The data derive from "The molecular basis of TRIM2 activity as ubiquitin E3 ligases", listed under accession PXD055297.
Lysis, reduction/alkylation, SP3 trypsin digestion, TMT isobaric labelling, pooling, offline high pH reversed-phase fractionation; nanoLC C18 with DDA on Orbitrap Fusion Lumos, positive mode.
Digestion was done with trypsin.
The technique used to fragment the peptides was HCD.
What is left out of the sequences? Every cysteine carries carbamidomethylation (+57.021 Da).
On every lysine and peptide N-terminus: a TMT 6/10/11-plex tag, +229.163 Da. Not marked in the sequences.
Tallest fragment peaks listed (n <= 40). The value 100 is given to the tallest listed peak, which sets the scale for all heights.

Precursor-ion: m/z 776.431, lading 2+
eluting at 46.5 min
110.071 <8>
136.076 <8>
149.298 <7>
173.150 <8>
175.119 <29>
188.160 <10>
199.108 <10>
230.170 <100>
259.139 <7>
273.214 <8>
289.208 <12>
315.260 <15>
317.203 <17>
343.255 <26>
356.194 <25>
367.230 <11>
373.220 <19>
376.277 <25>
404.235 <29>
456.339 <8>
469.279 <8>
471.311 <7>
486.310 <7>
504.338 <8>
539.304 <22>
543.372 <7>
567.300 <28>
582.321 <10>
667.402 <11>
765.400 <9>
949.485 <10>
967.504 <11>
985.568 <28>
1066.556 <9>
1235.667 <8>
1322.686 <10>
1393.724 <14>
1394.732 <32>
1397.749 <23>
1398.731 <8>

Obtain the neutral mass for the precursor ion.
It comes to 1550.847 Da, via (m/z − 1.00728) × 2.

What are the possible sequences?
SSYPTTTVLPTR (firm, 99%)

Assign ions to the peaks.
intact tag at 230.170, y1 at 175.119, b2 at 404.235, b3 at 567.300, y9 at 985.568, y3-NH3 at 356.194, a3 at 539.304, y3 at 373.220, b1 at 317.203, a1 at 289.208, b7 at 967.504, internal-PT at 199.108, b7-H2O at 949.485, b5 at 765.400, b8 at 1066.556, imm. Y at 136.076, y11 at 1235.667, y4-NH3 at 469.279, y4 at 486.310, y2-NH3 at 259.139

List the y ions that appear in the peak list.
y1, y3, y4, y9 and y11.

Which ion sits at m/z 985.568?
m/z 985.568 corresponds to y9, i.e. the last 9 residues (PTTTVLPTR), charge 1+.